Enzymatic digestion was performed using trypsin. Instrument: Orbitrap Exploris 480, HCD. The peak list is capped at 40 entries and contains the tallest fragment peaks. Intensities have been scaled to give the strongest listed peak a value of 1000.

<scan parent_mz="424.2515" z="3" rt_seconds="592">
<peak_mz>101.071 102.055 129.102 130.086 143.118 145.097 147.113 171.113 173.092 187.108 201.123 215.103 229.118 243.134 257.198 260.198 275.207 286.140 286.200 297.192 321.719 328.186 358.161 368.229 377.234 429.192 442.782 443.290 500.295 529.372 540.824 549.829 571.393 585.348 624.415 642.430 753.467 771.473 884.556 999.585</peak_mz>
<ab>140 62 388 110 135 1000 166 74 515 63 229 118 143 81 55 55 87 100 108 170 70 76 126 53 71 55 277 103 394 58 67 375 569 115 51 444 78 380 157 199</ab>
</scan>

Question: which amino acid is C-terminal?
K (lysine).

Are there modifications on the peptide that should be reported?
No, nothing to report.

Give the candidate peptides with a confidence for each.
- TAVDLEAPAKKK, 99%

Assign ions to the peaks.
145.097 (a2); 571.393 (y5); 173.092 (b2); 642.430 (y6); 500.295 (y9^2+); 129.102 (y1-H2O); 771.473 (y7); 549.829 (y10^2+); 442.782 (y8^2+); 201.123 (DL-CO internal); 999.585 (y9); 297.192 (PAK internal); 147.113 (y1); 884.556 (y8); 229.118 (DL internal); 143.118 (AV-CO internal); 358.161 (DLE internal); 215.103 (VD internal); 585.348 (y11^2+); 130.086 (y1-NH3); 286.200 (y5^2+); 286.140 (AVD internal); 275.207 (y2); 243.134 (LE internal); 753.467 (y7-H2O); 328.186 (VDL internal); 171.113 (AV internal); 377.234 (y7-H2O^2+); 321.719 (y6^2+); 540.824 (y10-H2O^2+); 187.108 (VD-CO internal); 102.055 (Imm-E); 257.198 (y2-H2O); 368.229 (APAK internal)

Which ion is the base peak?
m/z 145.097 is a2: the first 2 residues (TA), charge 1+, minus CO.

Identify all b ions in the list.
b2.

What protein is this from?
Molecular chaperone DnaK (CXU09_00410, A0AAP8NNC5), residues 31 to 42; the same sequence is also encoded elsewhere (other genes: 1).